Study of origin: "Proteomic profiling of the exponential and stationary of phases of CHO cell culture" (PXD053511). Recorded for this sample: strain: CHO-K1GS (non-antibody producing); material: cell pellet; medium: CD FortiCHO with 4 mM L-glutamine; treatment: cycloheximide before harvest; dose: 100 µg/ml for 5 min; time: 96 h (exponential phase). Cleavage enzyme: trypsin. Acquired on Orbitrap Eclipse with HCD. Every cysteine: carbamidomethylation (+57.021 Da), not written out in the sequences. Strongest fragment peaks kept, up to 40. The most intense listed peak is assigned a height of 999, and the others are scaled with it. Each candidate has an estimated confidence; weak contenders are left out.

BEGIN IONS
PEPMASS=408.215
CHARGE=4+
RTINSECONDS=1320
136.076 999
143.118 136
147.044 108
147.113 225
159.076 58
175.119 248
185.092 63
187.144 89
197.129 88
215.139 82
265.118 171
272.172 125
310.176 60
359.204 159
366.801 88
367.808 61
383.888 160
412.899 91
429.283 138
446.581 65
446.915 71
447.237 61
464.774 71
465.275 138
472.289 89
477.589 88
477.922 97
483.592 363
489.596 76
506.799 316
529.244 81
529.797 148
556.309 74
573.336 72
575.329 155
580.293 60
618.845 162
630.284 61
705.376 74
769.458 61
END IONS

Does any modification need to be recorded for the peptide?
No.

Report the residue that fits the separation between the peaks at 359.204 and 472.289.
Taking the difference yields 113.085, in agreement with leucine or isoleucine (L/I), residue mass 113.084.

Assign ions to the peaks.
175.119 y1, 272.172 y2, 359.204 y3, 472.289 y4, 573.336 y5, 769.458 y7, 506.799 y9^2+, 575.329 y10^2+, 383.888 y10^3+, 618.845 y11^2+, 412.899 y11^3+, 446.581 y12^3+, 489.596 y13^3+, 556.309 y5-NH3, 265.118 a2, 185.092 int(SP), 187.144 int(TL-CO), 197.129 int(PV), 215.139 int(TL), 136.076 immonium Y, 446.915 y12^3+ isotope

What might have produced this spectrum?
YETSHSRPVTLSPR (0.99)

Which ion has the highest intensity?
That's immonium Y at m/z 136.076, in other words the immonium ion of tyrosine.

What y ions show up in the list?
y1, y2, y3, y4, y5, y7, y9, y10, y11, y12 and y13.

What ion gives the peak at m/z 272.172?
Peak at m/z 272.172, assigned y2: the last 2 residues (PR), charge 1+.